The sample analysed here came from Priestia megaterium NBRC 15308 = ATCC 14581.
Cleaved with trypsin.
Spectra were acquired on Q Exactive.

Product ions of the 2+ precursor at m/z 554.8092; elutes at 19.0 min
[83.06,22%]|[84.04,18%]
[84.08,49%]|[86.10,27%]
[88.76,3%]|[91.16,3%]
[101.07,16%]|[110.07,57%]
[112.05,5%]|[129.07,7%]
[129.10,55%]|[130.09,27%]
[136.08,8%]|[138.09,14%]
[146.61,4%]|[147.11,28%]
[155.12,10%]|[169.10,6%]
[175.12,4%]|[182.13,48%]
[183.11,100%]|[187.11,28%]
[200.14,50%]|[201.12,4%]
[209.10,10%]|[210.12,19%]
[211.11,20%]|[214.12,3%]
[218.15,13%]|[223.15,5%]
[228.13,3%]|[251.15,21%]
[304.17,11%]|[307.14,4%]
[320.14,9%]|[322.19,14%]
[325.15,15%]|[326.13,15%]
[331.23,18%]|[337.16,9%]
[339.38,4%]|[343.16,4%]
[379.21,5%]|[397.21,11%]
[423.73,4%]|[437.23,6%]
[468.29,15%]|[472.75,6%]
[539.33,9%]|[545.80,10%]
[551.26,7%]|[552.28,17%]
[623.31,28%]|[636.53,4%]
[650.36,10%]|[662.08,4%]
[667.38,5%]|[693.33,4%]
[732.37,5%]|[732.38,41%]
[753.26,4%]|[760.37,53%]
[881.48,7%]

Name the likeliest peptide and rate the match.
QVDVQAHLAK (99%)

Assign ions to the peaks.
imm. Q-NH3 (84.04), imm. K-NH3 (84.08), imm. L/I (86.10), a1 (101.07), imm. H (110.07), y1-H2O (129.10), y1-NH3 (130.09), y1 (147.11), a2 (200.14), y2-NH3 (201.12), int. AH (209.10), b2-H2O (210.12), b2-NH3 (211.11), y2 (218.15), int. HL-CO (223.15), b2 (228.13), int. HL (251.15), int. AHL (322.19), b3-H2O (325.15), b3-NH3 (326.13), y3 (331.23), int. QAH (337.16), b3 (343.16), b8-H2O(2+) (437.23), y4 (468.29), b9-H2O(2+) (472.75), y5 (539.33), p-H2O(2+) (545.80), b5-H2O (552.28), b6-H2O (623.31), y6-NH3 (650.36), y6 (667.38), b7-H2O (760.37), y8 (881.48)